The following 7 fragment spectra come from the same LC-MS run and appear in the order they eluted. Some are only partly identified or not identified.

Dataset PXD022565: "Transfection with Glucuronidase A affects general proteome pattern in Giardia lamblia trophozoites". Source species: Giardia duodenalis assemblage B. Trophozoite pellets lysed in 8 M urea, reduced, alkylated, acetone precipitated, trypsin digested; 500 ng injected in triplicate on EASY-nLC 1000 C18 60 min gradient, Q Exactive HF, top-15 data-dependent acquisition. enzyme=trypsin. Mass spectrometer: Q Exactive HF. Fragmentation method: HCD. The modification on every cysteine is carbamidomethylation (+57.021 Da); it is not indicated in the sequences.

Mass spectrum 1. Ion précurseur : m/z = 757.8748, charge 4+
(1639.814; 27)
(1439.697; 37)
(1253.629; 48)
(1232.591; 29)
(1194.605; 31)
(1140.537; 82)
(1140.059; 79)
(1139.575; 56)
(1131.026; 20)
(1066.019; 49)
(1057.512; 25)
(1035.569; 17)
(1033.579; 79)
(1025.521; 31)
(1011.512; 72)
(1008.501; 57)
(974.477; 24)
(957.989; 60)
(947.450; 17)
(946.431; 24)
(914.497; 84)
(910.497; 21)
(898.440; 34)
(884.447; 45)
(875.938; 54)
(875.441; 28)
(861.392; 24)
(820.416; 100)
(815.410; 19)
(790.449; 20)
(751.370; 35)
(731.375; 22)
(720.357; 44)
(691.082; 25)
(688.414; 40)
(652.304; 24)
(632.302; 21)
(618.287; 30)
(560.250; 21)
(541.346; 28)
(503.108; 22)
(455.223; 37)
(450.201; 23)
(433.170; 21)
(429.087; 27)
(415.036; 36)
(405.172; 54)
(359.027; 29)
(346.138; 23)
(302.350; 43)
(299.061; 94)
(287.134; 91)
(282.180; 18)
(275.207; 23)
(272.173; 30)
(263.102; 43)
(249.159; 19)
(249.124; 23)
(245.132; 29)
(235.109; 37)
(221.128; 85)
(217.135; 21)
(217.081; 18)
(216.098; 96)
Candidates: {"TNAYLSVFDTFQSLWLDDKNETYKK with an M+2 precursor": "secure, 99%"}
Molecular formula: C139H204N32O44; Explained intensity: 50%; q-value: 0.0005
Identified fragments:
(1639.814; 27) = y13
(1439.697; 37) = y11
(1253.629; 48) = y10
(1232.591; 29) = y20++
(1194.605; 31) = unknown
(1140.537; 82) = y9
(1140.059; 79) = unknown
(1139.575; 56) = unknown
(1131.026; 20) = y18-NH3++
(1066.019; 49) = y17++
(1057.512; 25) = y17-NH3++
(1035.569; 17) = unknown
(1033.579; 79) = unknown
(1025.521; 31) = y8
(1011.512; 72) = unknown
(1008.501; 57) = y16++
(974.477; 24) = unknown
(957.989; 60) = y15++
(947.450; 17) = unknown
(946.431; 24) = unknown
(914.497; 84) = unknown
(910.497; 21) = y7
(898.440; 34) = unknown
(884.447; 45) = y14++
(875.938; 54) = y14-NH3++
(875.441; 28) = y14-H2O++
(861.392; 24) = unknown
(820.416; 100) = y13++
(815.410; 19) = unknown
(790.449; 20) = unknown
(751.370; 35) = unknown
(731.375; 22) = b7-H2O
(720.357; 44) = y11++
(691.082; 25) = unknown
(688.414; 40) = unknown
(652.304; 24) = unknown
(632.302; 21) = b6-H2O
(618.287; 30) = unknown
(560.250; 21) = unknown
(541.346; 28) = unknown
(503.108; 22) = unknown
(455.223; 37) = unknown
(450.201; 23) = b4
(433.170; 21) = b4-NH3
(429.087; 27) = unknown
(415.036; 36) = unknown
(405.172; 54) = unknown
(359.027; 29) = unknown
(346.138; 23) = unknown
(302.350; 43) = unknown
(299.061; 94) = unknown
(287.134; 91) = b3
(282.180; 18) = unknown
(275.207; 23) = y2
(272.173; 30) = unknown
(263.102; 43) = int. FD
(249.159; 19) = unknown
(249.124; 23) = int. TF
(245.132; 29) = unknown
(235.109; 37) = int. AY
(221.128; 85) = int. TF-CO
(217.135; 21) = unknown
(217.081; 18) = int. DT
(216.098; 96) = b2

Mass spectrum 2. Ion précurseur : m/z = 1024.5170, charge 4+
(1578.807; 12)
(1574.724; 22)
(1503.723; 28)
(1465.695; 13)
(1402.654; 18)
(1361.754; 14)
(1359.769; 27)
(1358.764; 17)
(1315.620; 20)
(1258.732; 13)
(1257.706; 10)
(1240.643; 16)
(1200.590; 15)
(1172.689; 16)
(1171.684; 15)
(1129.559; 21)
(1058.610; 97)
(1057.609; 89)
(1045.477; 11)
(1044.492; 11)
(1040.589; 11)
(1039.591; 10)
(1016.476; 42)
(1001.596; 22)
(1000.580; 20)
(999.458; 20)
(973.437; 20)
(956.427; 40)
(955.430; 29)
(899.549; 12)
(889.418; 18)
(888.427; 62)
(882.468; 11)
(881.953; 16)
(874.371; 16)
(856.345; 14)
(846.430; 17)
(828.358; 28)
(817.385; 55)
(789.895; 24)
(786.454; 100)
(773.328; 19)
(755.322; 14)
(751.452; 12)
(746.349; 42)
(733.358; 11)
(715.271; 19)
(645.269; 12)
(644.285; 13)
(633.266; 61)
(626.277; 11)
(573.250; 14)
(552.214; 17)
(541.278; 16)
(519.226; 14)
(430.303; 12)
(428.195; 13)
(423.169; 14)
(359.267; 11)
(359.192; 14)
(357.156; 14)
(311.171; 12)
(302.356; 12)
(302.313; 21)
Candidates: not identified

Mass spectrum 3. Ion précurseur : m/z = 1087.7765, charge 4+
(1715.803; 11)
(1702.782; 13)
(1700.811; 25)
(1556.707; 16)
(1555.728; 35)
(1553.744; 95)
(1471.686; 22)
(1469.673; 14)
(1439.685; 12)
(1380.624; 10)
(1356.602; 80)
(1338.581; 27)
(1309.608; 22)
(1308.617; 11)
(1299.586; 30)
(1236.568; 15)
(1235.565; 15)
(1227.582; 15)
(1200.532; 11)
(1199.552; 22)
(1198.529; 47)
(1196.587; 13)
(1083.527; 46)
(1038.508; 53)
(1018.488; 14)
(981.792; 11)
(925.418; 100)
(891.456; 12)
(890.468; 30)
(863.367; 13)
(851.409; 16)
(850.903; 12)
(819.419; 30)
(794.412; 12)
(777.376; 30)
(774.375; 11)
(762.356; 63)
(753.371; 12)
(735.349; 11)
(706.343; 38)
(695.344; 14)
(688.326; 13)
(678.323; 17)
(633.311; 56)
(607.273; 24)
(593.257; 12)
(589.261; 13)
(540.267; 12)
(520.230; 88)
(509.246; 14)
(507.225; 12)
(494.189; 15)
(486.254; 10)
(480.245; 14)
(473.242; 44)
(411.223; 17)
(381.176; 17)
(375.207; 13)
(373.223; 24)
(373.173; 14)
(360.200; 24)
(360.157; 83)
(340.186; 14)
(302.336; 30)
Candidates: {"VISDAGYIAPEIAEYCPFKPPADVWSLGTCLYELCQGR with an M+2 precursor": "probable, 90%"}
Molecular formula: C196H293N47O59S3; Explained intensity: 51%; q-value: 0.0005
Identified fragments:
(1715.803; 11) = unknown
(1702.782; 13) = b31-NH3++
(1700.811; 25) = unknown
(1556.707; 16) = y13
(1555.728; 35) = unknown
(1553.744; 95) = unknown
(1471.686; 22) = unknown
(1469.673; 14) = y12
(1439.685; 12) = unknown
(1380.624; 10) = unknown
(1356.602; 80) = y11
(1338.581; 27) = y11-H2O
(1309.608; 22) = unknown
(1308.617; 11) = unknown
(1299.586; 30) = y10
(1236.568; 15) = unknown
(1235.565; 15) = unknown
(1227.582; 15) = unknown
(1200.532; 11) = unknown
(1199.552; 22) = unknown
(1198.529; 47) = y9
(1196.587; 13) = unknown
(1083.527; 46) = unknown
(1038.508; 53) = y8
(1018.488; 14) = unknown
(981.792; 11) = unknown
(925.418; 100) = y7
(891.456; 12) = unknown
(890.468; 30) = b9
(863.367; 13) = unknown
(851.409; 16) = unknown
(850.903; 12) = unknown
(819.419; 30) = b8
(794.412; 12) = unknown
(777.376; 30) = unknown
(774.375; 11) = unknown
(762.356; 63) = y6
(753.371; 12) = unknown
(735.349; 11) = y12++
(706.343; 38) = b7
(695.344; 14) = unknown
(688.326; 13) = b7-H2O
(678.323; 17) = unknown
(633.311; 56) = y5
(607.273; 24) = unknown
(593.257; 12) = unknown
(589.261; 13) = unknown
(540.267; 12) = int. PEIAE
(520.230; 88) = y4
(509.246; 14) = unknown
(507.225; 12) = unknown
(494.189; 15) = unknown
(486.254; 10) = b5
(480.245; 14) = int. PPADV
(473.242; 44) = unknown
(411.223; 17) = int. IAPE
(381.176; 17) = int. PPAD
(375.207; 13) = unknown
(373.223; 24) = int. PFK
(373.173; 14) = y6-NH3++
(360.200; 24) = y3
(360.157; 83) = unknown
(340.186; 14) = int. PEI
(302.336; 30) = unknown

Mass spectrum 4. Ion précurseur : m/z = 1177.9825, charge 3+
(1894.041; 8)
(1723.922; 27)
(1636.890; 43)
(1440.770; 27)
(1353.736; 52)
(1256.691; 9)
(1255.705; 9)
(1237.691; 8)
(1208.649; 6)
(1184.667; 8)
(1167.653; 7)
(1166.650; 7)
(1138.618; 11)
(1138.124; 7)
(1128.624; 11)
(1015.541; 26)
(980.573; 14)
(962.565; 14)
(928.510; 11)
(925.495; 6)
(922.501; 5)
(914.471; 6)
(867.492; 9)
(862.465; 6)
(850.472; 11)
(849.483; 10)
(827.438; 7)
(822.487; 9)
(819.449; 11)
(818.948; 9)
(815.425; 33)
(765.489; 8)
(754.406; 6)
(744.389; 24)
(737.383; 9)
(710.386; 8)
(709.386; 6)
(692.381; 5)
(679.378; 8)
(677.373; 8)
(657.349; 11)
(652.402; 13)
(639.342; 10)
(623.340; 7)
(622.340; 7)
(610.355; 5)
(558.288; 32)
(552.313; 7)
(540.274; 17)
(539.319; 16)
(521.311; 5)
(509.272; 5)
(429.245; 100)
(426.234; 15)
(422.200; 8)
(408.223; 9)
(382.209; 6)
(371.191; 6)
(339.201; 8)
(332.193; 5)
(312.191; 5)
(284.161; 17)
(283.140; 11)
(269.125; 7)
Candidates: {"GSAPLTNLLIGFAPNGLGISPVSPQLSIASVEPGQK with an M+2 precursor": "uncertain, 60%", "GSAPLTNLLIGFAPN[+0.9840]GLGISPVSPQLSIASVEPGQK with an M+1 precursor": "uncertain, 40%"}
Identified fragments under the best match:
(1894.041; 8) = b20
(1723.922; 27) = y17
(1636.890; 43) = unknown
(1440.770; 27) = y14
(1353.736; 52) = y13
(1256.691; 9) = y12
(1255.705; 9) = b13
(1237.691; 8) = b13-H2O
(1208.649; 6) = unknown
(1184.667; 8) = b12
(1167.653; 7) = b12-H2O M+1
(1166.650; 7) = b12-H2O
(1138.618; 11) = y23++ M+1
(1138.124; 7) = y23++
(1128.624; 11) = y11
(1015.541; 26) = y10
(980.573; 14) = b10
(962.565; 14) = b10-H2O
(928.510; 11) = y9
(925.495; 6) = unknown
(922.501; 5) = unknown
(914.471; 6) = unknown
(867.492; 9) = b9
(862.465; 6) = y17++
(850.472; 11) = b9-NH3
(849.483; 10) = b9-H2O
(827.438; 7) = unknown
(822.487; 9) = unknown
(819.449; 11) = y16++ M+1
(818.948; 9) = y16++
(815.425; 33) = y8
(765.489; 8) = unknown
(754.406; 6) = b8
(744.389; 24) = y7
(737.383; 9) = b8-NH3
(710.386; 8) = unknown
(709.386; 6) = unknown
(692.381; 5) = unknown
(679.378; 8) = unknown
(677.373; 8) = y13++
(657.349; 11) = y6
(652.402; 13) = int. PLTNLL
(639.342; 10) = y6-H2O
(623.340; 7) = unknown
(622.340; 7) = unknown
(610.355; 5) = int. PQLSIA
(558.288; 32) = y5
(552.313; 7) = int. PNGLGI
(540.274; 17) = y5-H2O
(539.319; 16) = int. PLTNL
(521.311; 5) = unknown
(509.272; 5) = b6-H2O
(429.245; 100) = y4
(426.234; 15) = b5
(422.200; 8) = unknown
(408.223; 9) = unknown
(382.209; 6) = int. PNGL
(371.191; 6) = int. SPVS
(339.201; 8) = int. PQL
(332.193; 5) = y3
(312.191; 5) = int. PLT
(284.161; 17) = int. SPV
(283.140; 11) = int. APN
(269.125; 7) = int. PNG

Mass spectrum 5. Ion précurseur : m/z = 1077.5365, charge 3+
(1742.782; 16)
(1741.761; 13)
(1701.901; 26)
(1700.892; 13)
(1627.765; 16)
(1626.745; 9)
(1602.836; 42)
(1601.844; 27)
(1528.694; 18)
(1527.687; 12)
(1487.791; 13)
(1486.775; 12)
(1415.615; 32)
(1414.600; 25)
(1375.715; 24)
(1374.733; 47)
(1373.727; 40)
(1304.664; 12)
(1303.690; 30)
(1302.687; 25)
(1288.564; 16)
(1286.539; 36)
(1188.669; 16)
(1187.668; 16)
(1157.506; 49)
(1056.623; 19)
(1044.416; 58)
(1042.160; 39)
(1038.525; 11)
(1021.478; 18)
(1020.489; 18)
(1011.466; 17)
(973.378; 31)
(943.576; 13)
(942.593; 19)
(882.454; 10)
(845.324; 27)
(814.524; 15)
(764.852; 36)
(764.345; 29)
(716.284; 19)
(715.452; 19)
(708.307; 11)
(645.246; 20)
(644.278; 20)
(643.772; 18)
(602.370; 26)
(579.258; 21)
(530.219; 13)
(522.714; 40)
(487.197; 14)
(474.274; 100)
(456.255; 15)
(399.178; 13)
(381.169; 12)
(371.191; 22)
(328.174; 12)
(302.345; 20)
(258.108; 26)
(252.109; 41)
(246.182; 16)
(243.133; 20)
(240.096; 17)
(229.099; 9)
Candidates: {"HNFMDAEQALEQLVDIADMNGAVLKPMVK with an M+3 precursor": "secure, 99%"}
Molecular formula: C140H227N37O44S3; Explained intensity: 80%; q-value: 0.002
Identified fragments:
(1742.782; 16) = unknown
(1741.761; 13) = b15
(1701.901; 26) = y16 M+1
(1700.892; 13) = y16
(1627.765; 16) = unknown
(1626.745; 9) = b14
(1602.836; 42) = y15 M+1
(1601.844; 27) = y15
(1528.694; 18) = b13 M+1
(1527.687; 12) = b13
(1487.791; 13) = unknown
(1486.775; 12) = unknown
(1415.615; 32) = b12 M+1
(1414.600; 25) = b12
(1375.715; 24) = unknown
(1374.733; 47) = y13 M+1
(1373.727; 40) = y13
(1304.664; 12) = unknown
(1303.690; 30) = y12 M+1
(1302.687; 25) = y12
(1288.564; 16) = unknown
(1286.539; 36) = b11
(1188.669; 16) = y11 M+1
(1187.668; 16) = y11
(1157.506; 49) = b10
(1056.623; 19) = y10
(1044.416; 58) = b9
(1042.160; 39) = unknown
(1038.525; 11) = unknown
(1021.478; 18) = unknown
(1020.489; 18) = unknown
(1011.466; 17) = unknown
(973.378; 31) = b8
(943.576; 13) = unknown
(942.593; 19) = y9
(882.454; 10) = unknown
(845.324; 27) = b7
(814.524; 15) = y7
(764.852; 36) = b13++ M+1
(764.345; 29) = b13++
(716.284; 19) = b6
(715.452; 19) = y6
(708.307; 11) = unknown
(645.246; 20) = b5
(644.278; 20) = b11++ M+1
(643.772; 18) = b11++
(602.370; 26) = y5
(579.258; 21) = b10++
(530.219; 13) = b4
(522.714; 40) = b9++
(487.197; 14) = b8++
(474.274; 100) = y4
(456.255; 15) = unknown
(399.178; 13) = b3
(381.169; 12) = b3-H2O
(371.191; 22) = int. LEQ
(328.174; 12) = unknown
(302.345; 20) = unknown
(258.108; 26) = int. EQ
(252.109; 41) = b2
(246.182; 16) = y2
(243.133; 20) = int. LE
(240.096; 17) = int. EQ-H2O
(229.099; 9) = int. PM

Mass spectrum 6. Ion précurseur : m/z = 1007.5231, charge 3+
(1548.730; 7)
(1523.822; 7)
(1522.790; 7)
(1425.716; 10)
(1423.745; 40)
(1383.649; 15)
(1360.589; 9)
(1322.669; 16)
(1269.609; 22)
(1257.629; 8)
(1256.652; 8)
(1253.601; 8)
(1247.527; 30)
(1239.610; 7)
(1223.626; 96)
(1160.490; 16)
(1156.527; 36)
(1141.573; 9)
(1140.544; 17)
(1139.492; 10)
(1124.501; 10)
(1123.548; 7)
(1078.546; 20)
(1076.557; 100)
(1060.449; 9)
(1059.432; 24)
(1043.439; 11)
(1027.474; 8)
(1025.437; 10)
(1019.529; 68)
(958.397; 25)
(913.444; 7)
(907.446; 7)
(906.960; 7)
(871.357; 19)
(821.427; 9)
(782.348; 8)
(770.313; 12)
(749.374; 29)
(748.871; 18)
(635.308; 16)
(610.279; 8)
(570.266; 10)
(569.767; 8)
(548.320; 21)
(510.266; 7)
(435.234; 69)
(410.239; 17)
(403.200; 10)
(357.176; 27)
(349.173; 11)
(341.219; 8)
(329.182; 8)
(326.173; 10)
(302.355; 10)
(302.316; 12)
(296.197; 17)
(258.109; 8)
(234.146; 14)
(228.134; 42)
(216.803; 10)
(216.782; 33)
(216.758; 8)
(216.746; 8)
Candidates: {"VAGEPENNMTLINLVTVFGPTCILPYR with an M+2 precursor": "secure, 99%"}
Molecular formula: C135H216N34O40S2; Explained intensity: 54%; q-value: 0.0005
Identified fragments:
(1548.730; 7) = unknown
(1523.822; 7) = unknown
(1522.790; 7) = y13
(1425.716; 10) = unknown
(1423.745; 40) = y12
(1383.649; 15) = b13
(1360.589; 9) = unknown
(1322.669; 16) = y11
(1269.609; 22) = b12
(1257.629; 8) = unknown
(1256.652; 8) = unknown
(1253.601; 8) = unknown
(1247.527; 30) = unknown
(1239.610; 7) = unknown
(1223.626; 96) = y10
(1160.490; 16) = unknown
(1156.527; 36) = b11
(1141.573; 9) = unknown
(1140.544; 17) = unknown
(1139.492; 10) = b11-NH3
(1124.501; 10) = unknown
(1123.548; 7) = unknown
(1078.546; 20) = unknown
(1076.557; 100) = y9
(1060.449; 9) = unknown
(1059.432; 24) = unknown
(1043.439; 11) = b10
(1027.474; 8) = unknown
(1025.437; 10) = b10-H2O
(1019.529; 68) = y8
(958.397; 25) = unknown
(913.444; 7) = unknown
(907.446; 7) = unknown
(906.960; 7) = unknown
(871.357; 19) = unknown
(821.427; 9) = y6
(782.348; 8) = unknown
(770.313; 12) = unknown
(749.374; 29) = unknown
(748.871; 18) = unknown
(635.308; 16) = unknown
(610.279; 8) = unknown
(570.266; 10) = unknown
(569.767; 8) = unknown
(548.320; 21) = y4
(510.266; 7) = y8++
(435.234; 69) = y3
(410.239; 17) = unknown
(403.200; 10) = unknown
(357.176; 27) = b4
(349.173; 11) = unknown
(341.219; 8) = int. LIN
(329.182; 8) = a4
(326.173; 10) = unknown
(302.355; 10) = unknown
(302.316; 12) = unknown
(296.197; 17) = unknown
(258.109; 8) = int. AGE
(234.146; 14) = unknown
(228.134; 42) = b3
(216.803; 10) = unknown
(216.782; 33) = unknown
(216.758; 8) = unknown
(216.746; 8) = unknown

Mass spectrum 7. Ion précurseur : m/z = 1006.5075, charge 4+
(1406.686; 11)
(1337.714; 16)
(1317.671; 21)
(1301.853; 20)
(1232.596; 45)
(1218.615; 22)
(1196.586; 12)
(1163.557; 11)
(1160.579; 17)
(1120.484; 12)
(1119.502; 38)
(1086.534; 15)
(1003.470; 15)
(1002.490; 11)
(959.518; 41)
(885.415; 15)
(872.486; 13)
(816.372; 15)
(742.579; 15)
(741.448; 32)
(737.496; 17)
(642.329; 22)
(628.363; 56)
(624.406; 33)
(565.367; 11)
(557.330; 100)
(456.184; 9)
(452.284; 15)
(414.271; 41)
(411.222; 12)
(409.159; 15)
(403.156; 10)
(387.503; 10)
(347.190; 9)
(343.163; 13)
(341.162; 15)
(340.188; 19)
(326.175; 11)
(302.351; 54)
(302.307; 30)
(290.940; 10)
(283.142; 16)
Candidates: {"DREAGIQDSFLWTALFYAAQNGHLVCVSMLAPLEAK with an M+1 precursor": "favoured, 75%", "DREAGIQDSFLWTALFYAAQN[+0.9840]GHLVCVSMLAPLEAK": "outside chance, 15%"}
Identified fragments under the best match:
(1406.686; 11) = unknown
(1337.714; 16) = unknown
(1317.671; 21) = y12
(1301.853; 20) = unknown
(1232.596; 45) = b11
(1218.615; 22) = y11
(1196.586; 12) = unknown
(1163.557; 11) = unknown
(1160.579; 17) = unknown
(1120.484; 12) = unknown
(1119.502; 38) = b10
(1086.534; 15) = y20++
(1003.470; 15) = unknown
(1002.490; 11) = unknown
(959.518; 41) = y9
(885.415; 15) = unknown
(872.486; 13) = y8
(816.372; 15) = unknown
(742.579; 15) = unknown
(741.448; 32) = y7
(737.496; 17) = unknown
(642.329; 22) = unknown
(628.363; 56) = y6
(624.406; 33) = unknown
(565.367; 11) = unknown
(557.330; 100) = y5
(456.184; 9) = unknown
(452.284; 15) = unknown
(414.271; 41) = unknown
(411.222; 12) = int. APLE
(409.159; 15) = unknown
(403.156; 10) = unknown
(387.503; 10) = unknown
(347.190; 9) = y3
(343.163; 13) = unknown
(341.162; 15) = unknown
(340.188; 19) = int. PLE
(326.175; 11) = unknown
(302.351; 54) = unknown
(302.307; 30) = unknown
(290.940; 10) = unknown
(283.142; 16) = unknown